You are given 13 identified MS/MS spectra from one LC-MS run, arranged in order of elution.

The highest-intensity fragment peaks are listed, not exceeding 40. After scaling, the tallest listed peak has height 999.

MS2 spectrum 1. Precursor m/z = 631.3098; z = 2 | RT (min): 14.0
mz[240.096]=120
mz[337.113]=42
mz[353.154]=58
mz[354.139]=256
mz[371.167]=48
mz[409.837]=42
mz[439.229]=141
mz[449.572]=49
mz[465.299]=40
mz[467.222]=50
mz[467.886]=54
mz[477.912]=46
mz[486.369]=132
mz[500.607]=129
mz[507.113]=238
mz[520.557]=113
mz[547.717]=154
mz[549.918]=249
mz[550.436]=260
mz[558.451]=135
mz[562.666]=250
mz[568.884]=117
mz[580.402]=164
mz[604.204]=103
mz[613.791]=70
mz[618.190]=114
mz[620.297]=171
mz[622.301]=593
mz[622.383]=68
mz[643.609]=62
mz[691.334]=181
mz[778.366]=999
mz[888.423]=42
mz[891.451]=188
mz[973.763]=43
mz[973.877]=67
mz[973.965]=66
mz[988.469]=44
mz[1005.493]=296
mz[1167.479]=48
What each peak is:
ion	m/z
b(2)-NH3	240.096
b(3)-H2O	353.154
b(3)-NH3	354.139
b(3)	371.167
b(4)-NH3	467.222
y(5)	620.297
p-H2O^2	622.301
y(6)	691.334
y(7)	778.366
y(8)	891.451
y(9)-NH3	988.469
y(9)	1005.493
Peptide candidates:
1. QQNISASTEQR: 0.99

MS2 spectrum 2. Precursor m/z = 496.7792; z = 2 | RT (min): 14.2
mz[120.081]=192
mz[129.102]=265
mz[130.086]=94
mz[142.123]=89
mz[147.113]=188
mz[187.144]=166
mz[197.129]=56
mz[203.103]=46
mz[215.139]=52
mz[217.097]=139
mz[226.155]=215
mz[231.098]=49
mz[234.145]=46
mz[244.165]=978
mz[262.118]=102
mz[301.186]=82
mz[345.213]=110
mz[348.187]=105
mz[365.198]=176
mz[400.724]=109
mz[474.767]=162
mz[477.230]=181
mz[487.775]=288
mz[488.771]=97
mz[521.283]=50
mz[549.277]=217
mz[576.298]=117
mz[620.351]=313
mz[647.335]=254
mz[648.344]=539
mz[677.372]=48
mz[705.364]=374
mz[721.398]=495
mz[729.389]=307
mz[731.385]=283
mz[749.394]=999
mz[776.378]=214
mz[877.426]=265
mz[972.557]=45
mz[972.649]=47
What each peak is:
ion	m/z
y(1)-H2O	129.102
y(1)-NH3	130.086
y(1)	147.113
y(2)-H2O	226.155
y(2)	244.165
y(3)	345.213
p-H2O^2	487.775
a(4)	521.283
b(4)	549.277
a(5)	620.351
b(5)	648.344
a(6)	721.398
b(6)-H2O	731.385
b(6)	749.394
Peptide candidates:
1. RQTYVTPK: 0.99
Likely also present: ITEAVENSK (2+, m/z 495.76): b(2) 215.139, y(2) 234.145, y(3) 348.187, y(4) 477.230, y(5) 576.298, y(6) 647.335, y(7) 776.378, y(8) 877.426

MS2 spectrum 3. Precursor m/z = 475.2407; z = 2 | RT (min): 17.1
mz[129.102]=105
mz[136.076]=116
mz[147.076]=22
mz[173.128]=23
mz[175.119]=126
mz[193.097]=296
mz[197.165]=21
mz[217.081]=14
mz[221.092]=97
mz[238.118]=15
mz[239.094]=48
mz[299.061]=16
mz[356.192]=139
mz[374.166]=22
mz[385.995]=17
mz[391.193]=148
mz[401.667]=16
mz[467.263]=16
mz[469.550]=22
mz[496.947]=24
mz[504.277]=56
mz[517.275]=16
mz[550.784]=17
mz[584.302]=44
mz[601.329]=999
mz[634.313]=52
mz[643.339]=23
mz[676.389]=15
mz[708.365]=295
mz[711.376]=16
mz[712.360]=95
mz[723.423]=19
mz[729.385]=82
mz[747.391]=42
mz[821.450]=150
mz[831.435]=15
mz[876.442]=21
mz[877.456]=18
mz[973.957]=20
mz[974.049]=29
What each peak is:
ion	m/z
imm Y	136.076
y(1)	175.119
a(2)	193.097
internal SE	217.081
b(2)	221.092
y(6)-H2O^2	356.192
y(3)-NH3	374.166
y(3)	391.193
y(4)	504.277
y(5)-NH3	584.302
y(5)	601.329
y(6)-H2O	711.376
y(6)-NH3	712.360
y(6)	729.385
Peptide candidates:
1. GYQPISER: 0.99

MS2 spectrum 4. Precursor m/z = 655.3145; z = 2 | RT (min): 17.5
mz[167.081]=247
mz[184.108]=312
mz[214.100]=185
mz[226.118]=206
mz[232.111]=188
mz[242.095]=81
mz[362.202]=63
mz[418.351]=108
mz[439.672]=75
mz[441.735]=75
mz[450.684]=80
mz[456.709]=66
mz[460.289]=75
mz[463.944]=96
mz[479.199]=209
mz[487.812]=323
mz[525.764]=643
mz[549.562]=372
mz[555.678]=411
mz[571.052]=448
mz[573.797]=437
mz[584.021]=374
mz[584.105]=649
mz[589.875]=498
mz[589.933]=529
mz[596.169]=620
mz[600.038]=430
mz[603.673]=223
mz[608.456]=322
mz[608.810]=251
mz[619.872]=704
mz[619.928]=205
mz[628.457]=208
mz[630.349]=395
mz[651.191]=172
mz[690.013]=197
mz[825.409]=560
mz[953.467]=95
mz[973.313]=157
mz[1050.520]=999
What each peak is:
ion	m/z
a(2)	232.111
b(2)-H2O	242.095
y(3)	362.202
y(9)^2	525.764
y(7)	825.409
y(8)	953.467
y(9)	1050.520
Peptide candidates:
1. QMPQSTQFSQK: 0.90

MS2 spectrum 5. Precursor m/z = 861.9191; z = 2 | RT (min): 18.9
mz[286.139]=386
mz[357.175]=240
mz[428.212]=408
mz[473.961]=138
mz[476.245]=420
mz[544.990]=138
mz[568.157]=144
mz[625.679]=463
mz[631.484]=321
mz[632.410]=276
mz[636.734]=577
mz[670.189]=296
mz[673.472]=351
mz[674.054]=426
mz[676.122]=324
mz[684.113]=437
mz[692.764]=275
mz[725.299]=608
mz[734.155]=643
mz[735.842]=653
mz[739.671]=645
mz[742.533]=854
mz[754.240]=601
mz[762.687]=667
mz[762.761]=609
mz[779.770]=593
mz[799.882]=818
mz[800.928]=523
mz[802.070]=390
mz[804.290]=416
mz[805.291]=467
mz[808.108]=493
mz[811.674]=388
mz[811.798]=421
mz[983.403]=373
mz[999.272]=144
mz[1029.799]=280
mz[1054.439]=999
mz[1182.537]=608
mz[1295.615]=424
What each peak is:
ion	m/z
b(3)	286.139
b(4)	357.175
b(5)	428.212
y(4)	476.245
y(8)	983.403
y(9)	1054.439
y(10)	1182.537
y(11)	1295.615
Peptide candidates:
1. AVDAALKANDYDTAER: 0.90

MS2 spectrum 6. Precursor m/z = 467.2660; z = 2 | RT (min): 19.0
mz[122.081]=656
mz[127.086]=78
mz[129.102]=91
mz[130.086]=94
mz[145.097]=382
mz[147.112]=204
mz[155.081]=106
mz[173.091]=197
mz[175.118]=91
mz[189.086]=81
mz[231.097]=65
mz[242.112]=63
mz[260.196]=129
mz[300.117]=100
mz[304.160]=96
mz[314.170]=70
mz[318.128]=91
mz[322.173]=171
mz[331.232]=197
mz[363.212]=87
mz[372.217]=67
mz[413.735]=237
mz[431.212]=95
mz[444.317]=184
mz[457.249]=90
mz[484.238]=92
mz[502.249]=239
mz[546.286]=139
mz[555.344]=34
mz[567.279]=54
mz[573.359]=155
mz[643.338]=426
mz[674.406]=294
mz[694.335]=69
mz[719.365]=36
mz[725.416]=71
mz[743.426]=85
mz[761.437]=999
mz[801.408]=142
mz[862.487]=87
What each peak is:
ion	m/z
y(1)-H2O	129.102
y(1)-NH3	130.086
a(2)	145.097
y(1)	147.112
b(2)-H2O	155.081
b(2)	173.091
internal TS	189.086
internal TE	231.097
b(3)-H2O	242.112
y(2)	260.196
internal STE-H2O	300.117
internal EIA	314.170
internal STE	318.128
y(3)	331.232
y(7)-H2O^2	372.217
internal STEI	431.212
y(4)	444.317
y(5)-H2O	555.344
y(5)	573.359
y(6)	674.406
y(7)-H2O	743.426
y(7)	761.437
y(8)	862.487
Peptide candidates:
1. ATSTEIAIK: 0.99

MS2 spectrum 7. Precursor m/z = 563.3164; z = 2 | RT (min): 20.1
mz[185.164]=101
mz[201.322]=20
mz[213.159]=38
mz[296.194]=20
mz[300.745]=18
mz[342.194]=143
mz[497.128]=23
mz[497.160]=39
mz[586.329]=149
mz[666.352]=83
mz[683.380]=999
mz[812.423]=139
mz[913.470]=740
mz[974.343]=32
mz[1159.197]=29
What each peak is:
ion	m/z
a(2)	185.164
b(2)	213.159
b(3)-H2O	296.194
y(6)^2	342.194
y(5)	586.329
y(6)-NH3	666.352
y(6)	683.380
y(7)	812.423
y(8)	913.470
Peptide candidates:
1. IVTEPPNSLR: 0.90

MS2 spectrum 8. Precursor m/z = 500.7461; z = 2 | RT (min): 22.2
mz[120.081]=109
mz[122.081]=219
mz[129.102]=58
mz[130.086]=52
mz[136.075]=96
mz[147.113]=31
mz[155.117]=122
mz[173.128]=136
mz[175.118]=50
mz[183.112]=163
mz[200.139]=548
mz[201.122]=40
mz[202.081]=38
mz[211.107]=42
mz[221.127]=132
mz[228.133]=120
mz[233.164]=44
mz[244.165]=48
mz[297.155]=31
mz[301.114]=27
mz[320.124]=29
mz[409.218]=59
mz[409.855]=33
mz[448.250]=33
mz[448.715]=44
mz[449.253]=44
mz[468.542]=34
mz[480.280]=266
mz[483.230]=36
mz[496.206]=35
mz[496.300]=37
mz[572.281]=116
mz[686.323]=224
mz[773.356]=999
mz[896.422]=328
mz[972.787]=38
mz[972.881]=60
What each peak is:
ion	m/z
imm F	120.081
imm Y	136.075
internal LS-CO	173.128
y(1)	175.118
internal LS-H2O	183.112
a(2)	200.139
internal LS	201.122
internal SN	202.081
b(2)-NH3	211.107
b(2)	228.133
b(3)-H2O	297.155
y(3)	409.218
y(4)	572.281
y(5)	686.323
y(6)	773.356
Peptide candidates:
1. NLSNYSFR: 0.99

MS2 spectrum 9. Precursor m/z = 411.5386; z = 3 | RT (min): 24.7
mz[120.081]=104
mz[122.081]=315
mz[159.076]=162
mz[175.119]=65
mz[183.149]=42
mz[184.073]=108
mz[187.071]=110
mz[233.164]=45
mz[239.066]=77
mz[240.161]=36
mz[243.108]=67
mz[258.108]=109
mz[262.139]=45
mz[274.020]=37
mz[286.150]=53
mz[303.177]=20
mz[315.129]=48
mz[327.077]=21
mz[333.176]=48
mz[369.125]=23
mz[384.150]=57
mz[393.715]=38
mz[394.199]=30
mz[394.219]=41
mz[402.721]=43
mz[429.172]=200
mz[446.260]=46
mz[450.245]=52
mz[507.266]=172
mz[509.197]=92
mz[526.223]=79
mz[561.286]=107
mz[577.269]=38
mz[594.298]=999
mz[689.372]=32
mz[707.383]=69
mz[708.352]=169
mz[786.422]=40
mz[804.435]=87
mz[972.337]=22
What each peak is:
ion	m/z
imm F	120.081
a(2)	159.076
y(1)	175.119
b(2)	187.071
internal AGN	243.108
b(3)	258.108
y(2)-NH3	286.150
y(2)	303.177
b(4)	315.129
y(7)-H2O^2	393.715
y(7)^2	402.721
b(5)	429.172
y(3)	450.245
y(4)	507.266
b(6)-NH3	509.197
b(6)	526.223
y(5)-NH3	577.269
y(5)	594.298
y(6)-H2O	689.372
y(6)	707.383
y(7)-H2O	786.422
y(7)	804.435
Peptide candidates:
1. DAAGNPLSGFQR: 0.99

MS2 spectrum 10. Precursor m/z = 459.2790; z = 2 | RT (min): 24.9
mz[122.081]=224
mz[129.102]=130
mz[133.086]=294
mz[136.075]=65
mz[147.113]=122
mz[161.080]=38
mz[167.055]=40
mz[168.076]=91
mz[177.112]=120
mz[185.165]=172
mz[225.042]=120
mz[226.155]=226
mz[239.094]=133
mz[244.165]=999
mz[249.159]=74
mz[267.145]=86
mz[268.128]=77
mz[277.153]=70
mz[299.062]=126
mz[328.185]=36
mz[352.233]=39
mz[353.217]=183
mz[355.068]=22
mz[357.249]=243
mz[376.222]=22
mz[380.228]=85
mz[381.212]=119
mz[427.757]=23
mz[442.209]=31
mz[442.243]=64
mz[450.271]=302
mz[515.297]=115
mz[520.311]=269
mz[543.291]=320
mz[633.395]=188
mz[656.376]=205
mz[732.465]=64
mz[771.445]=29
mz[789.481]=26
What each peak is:
ion	m/z
y(1)-H2O	129.102
imm Y	136.075
y(1)	147.113
b(2)-H2O	168.076
y(2)-H2O	226.155
y(2)	244.165
internal IY-CO	249.159
b(3)-H2O	267.145
b(3)-NH3	268.128
internal IY	277.153
y(3)	357.249
internal VIY	376.222
b(4)-H2O	380.228
b(4)-NH3	381.212
p-H2O^2	450.271
y(4)	520.311
b(5)-H2O	543.291
y(5)	633.395
b(6)-H2O	656.376
y(6)	732.465
y(7)	789.481
Peptide candidates:
1. QGVIYLPK: 0.90

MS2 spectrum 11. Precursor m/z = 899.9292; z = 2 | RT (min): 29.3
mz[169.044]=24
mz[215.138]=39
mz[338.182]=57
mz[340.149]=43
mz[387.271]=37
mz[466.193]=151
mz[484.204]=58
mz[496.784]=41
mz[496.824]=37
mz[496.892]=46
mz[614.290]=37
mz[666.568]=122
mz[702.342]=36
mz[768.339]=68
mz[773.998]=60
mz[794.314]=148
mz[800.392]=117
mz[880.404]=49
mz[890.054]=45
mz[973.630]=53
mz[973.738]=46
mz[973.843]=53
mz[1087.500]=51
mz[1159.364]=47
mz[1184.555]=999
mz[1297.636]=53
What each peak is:
ion	m/z
a(2)	215.138
y(2)	338.182
b(3)-H2O	340.149
b(5)-H2O	484.204
y(4)	614.290
y(6)	800.392
y(9)	1087.500
y(10)	1184.555
y(11)	1297.636
Peptide candidates:
1. ELDGSLPATDSVFEYR: 0.90

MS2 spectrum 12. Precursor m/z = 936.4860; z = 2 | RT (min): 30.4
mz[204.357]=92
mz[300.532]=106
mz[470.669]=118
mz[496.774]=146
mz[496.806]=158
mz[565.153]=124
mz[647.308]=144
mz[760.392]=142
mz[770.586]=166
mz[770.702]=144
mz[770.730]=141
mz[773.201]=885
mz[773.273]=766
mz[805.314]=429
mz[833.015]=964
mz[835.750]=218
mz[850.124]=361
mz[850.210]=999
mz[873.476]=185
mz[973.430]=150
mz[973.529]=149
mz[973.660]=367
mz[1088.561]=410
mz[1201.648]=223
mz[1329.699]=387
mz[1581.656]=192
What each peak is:
ion	m/z
y(5)	647.308
y(6)	760.392
y(7)	873.476
y(9)	1088.561
y(10)	1201.648
y(11)	1329.699
Peptide candidates:
1. MSNPIQLNTILNTQER: 0.90

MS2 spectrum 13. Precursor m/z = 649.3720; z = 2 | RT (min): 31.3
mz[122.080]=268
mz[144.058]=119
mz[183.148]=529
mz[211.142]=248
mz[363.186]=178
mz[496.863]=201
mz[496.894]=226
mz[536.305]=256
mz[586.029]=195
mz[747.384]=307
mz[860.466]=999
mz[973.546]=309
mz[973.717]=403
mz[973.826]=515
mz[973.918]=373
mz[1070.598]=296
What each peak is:
ion	m/z
y(3)	363.186
y(7)	747.384
y(8)	860.466
y(9)	973.546
y(10)	1070.598
Peptide candidates:
1. GGIPILLDGVSEK: 0.90

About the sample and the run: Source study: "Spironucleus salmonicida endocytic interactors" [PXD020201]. Taxon: Spironucleus salmonicida. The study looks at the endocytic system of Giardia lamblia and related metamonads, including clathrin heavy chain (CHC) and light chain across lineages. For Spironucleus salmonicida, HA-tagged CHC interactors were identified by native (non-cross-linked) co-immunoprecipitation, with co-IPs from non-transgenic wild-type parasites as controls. Native anti-HA co-immunoprecipitation from wild-type and HA-CHC transgenic S. salmonicida trophozoites without cross-linking; SDS-PAGE, Instant blue staining, in-gel trypsin digestion; label-free LC-MS/MS on Orbitrap Fusion Lumos; Scaffold spectral-count filtering. Conditions of this sample: extract: native anti-HA co-immunoprecipitation eluate. Proteins were cut into peptides with trypsin. Spectrometer: Orbitrap Fusion Lumos.